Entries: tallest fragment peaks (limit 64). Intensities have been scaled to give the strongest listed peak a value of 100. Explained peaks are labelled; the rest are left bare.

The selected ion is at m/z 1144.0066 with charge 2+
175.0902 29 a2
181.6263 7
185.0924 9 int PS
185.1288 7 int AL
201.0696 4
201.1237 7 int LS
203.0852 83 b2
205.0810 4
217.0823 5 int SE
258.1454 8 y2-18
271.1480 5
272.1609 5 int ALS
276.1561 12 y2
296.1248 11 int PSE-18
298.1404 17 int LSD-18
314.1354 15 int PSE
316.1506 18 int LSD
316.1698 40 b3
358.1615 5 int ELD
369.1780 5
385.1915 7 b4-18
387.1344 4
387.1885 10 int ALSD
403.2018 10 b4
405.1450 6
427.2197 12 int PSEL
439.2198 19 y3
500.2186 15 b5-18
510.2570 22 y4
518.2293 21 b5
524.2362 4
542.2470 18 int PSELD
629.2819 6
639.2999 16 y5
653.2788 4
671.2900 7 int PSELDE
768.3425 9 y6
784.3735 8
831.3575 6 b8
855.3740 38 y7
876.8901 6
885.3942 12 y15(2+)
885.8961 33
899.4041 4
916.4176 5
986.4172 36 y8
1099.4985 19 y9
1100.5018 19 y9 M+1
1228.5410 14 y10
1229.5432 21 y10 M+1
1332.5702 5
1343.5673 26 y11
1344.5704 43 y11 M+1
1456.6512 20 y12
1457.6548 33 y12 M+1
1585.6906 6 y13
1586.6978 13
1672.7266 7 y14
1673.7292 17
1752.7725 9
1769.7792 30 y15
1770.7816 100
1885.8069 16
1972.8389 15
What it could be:
1. MALSDPSELDELMSEEAYEK (99%)
Modifications: none
Chemical formula: C96H151N21O39S2
Matched intensity: 73%
Residues whose order the peaks leave open: M1-A2, E19-K20

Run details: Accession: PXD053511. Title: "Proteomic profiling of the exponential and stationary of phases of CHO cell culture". Sample species: Cricetulus griseus. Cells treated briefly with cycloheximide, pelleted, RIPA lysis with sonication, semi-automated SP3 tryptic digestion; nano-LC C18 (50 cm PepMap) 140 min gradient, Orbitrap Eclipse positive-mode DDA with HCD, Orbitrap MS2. Conditions of this sample: strain: CHO-K1GS (non-antibody producing); material: cell pellet; medium: CD FortiCHO with 4 mM L-glutamine; treatment: cycloheximide before harvest; dose: 100 µg/ml for 5 min; time: 96 h (exponential phase). Peptides were generated by digestion with trypsin. The instrument was Orbitrap Eclipse, and the fragmentation method was HCD.